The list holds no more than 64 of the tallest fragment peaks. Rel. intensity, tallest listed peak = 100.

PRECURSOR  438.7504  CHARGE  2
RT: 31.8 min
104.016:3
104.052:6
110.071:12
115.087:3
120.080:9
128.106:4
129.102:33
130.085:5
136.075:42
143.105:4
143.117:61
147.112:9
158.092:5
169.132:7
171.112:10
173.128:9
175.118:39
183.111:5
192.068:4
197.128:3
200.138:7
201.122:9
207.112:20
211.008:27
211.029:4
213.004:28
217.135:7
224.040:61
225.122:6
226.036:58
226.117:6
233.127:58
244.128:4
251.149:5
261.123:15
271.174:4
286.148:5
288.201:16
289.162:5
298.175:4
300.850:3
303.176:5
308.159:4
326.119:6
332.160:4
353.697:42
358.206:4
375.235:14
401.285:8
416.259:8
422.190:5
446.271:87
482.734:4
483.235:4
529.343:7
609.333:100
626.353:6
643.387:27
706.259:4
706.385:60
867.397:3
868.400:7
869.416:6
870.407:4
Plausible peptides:
1) GIPYASIR 0.50
2) GIPYASLR 0.50
Neutral mass: 875.486 Da
Annotated peaks, assuming the first: 136.075 -> imm Y, 143.117 -> a_2, 158.092 -> y_1-NH3, 171.112 -> b_2, 173.128 -> internal-SI-CO, 175.118 -> y_1, 183.111 -> internal-SI-H2O, 201.122 -> internal-SI, 233.127 -> internal-PY-CO, 261.123 -> internal-PY, 271.174 -> y_2-NH3, 288.201 -> y_2, 332.160 -> internal-PYA, 353.697 -> y_6++, 358.206 -> y_3-NH3, 375.235 -> y_3, 446.271 -> y_4, 609.333 -> y_5, 706.385 -> y_6

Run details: Protein cleavage by trypsin. Data acquired on Q Exactive HF.